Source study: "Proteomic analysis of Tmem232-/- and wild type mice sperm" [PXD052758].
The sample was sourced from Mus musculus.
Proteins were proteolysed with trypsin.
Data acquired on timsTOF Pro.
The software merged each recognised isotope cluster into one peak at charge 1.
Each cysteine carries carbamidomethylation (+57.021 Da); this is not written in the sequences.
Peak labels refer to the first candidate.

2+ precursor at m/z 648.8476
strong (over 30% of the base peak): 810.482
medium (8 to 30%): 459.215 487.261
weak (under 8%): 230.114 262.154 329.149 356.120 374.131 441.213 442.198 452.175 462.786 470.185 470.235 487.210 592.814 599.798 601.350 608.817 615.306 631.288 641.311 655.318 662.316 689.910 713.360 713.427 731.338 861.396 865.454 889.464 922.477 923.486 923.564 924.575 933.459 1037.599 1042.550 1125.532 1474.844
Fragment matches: 487.261: y4+, 713.427: y6+, 810.482: y7+, 923.564: y8+, 1037.599: y9+, 374.131: b4+, 487.210: b5+, 470.235: y4-NH3+, 356.120: b4-H2O+, 470.185: b5-NH3+, 889.464: b9-H2O+, 459.215: a5+
Hits:
1. DGSNLPILPSQR [fairly confident]
Theoretical neutral mass: 1295.6834 Da | Matched intensity: 65% | Cleavages seen: 5 of 11 | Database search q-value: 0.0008 | Protein: Myoferlin (Myof, Q69ZN7) | Residues: 1262-1273 | Protein's organism: Mus musculus